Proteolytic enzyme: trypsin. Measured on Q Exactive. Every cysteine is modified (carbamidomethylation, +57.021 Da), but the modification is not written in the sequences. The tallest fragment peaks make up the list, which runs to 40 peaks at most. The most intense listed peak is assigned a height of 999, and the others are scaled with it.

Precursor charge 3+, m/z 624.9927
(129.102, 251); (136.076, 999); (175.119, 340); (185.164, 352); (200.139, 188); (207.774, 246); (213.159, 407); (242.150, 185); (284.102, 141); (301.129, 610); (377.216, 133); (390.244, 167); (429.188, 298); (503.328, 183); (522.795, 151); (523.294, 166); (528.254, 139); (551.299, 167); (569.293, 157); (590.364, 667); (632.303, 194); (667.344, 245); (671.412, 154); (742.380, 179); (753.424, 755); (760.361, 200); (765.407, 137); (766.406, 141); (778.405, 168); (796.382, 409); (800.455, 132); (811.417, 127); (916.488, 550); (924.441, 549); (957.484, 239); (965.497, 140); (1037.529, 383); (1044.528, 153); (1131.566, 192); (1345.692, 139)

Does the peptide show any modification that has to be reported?
No, nothing to report.

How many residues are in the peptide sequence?
15 residues.

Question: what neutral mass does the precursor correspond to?
Multiplying (m/z − 1.00728) by 3 gives a neutral mass of 1871.956 Da.

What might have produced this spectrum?
* YHQVTLSQYYSLSKR (99%)

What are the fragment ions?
[(175.119, "y1"), (390.244, "y3"), (503.328, "y4"), (590.364, "y5"), (753.424, "y6"), (377.216, "y6^2"), (916.488, "y7"), (1131.566, "y9"), (1345.692, "y11"), (301.129, "b2"), (429.188, "b3"), (528.254, "b4"), (742.380, "b6"), (957.484, "b8"), (778.405, "y13-NH3^2"), (811.417, "b7-H2O"), (136.076, "Imm-Y")]
Looks chimeric with: VLIQESIYER, charge 2, m/z 625.34; its peaks: b2 213.159, y5 667.344, y6 796.382, y7 924.441, y8 1037.529